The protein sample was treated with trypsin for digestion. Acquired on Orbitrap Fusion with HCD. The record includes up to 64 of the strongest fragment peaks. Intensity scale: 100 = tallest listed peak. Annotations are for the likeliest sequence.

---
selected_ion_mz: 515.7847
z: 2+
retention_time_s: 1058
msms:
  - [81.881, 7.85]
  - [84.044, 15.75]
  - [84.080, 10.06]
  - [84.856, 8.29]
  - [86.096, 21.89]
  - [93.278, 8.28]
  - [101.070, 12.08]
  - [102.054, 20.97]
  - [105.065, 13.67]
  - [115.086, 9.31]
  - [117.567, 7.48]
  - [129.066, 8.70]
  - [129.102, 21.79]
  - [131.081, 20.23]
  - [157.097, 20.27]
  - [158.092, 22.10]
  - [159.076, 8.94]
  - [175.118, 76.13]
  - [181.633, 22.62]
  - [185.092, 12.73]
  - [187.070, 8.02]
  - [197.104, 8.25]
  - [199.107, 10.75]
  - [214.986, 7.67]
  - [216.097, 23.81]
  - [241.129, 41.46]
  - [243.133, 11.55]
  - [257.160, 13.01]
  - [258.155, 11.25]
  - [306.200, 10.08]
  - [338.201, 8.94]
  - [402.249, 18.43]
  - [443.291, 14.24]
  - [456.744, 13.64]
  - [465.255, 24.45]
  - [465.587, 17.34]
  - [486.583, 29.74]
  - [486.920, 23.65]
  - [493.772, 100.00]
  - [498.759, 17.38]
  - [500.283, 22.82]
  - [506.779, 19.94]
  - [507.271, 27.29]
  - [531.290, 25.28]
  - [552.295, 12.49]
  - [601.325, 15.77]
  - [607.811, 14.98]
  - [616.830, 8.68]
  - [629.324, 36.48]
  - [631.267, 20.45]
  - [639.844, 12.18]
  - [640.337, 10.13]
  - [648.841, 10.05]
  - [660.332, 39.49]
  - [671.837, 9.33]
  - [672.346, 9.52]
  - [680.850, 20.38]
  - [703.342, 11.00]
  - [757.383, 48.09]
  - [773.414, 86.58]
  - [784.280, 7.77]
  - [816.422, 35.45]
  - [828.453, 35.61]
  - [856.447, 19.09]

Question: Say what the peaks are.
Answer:
immonium E-H2O 84.044
immonium L/I 86.096
immonium Q 101.070
immonium E 102.054
y1-NH3 158.092
y1 175.118
b2-NH3 241.129
int(LE) 243.133
y2-NH3 257.160
b2 258.155
y3 402.249
y7-NH3++ 456.744
y7++ 465.255
b4 500.283
prec-H2O++ 506.779
prec-NH3++ 507.271
y4 531.290
b5 629.324
y5 660.332
b6 757.383
y6 773.414
a7 828.453
b7 856.447

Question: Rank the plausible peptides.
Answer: TRLEEQVR
Assignment confidence: 0.99

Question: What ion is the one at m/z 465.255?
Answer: The ion y7++ gives the peak at m/z 465.255; it corresponds to the last 7 residues (RLEEQVR), charge 2+.

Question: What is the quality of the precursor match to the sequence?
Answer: The error is -1.8 ppm relative to the theoretical m/z of 515.7856.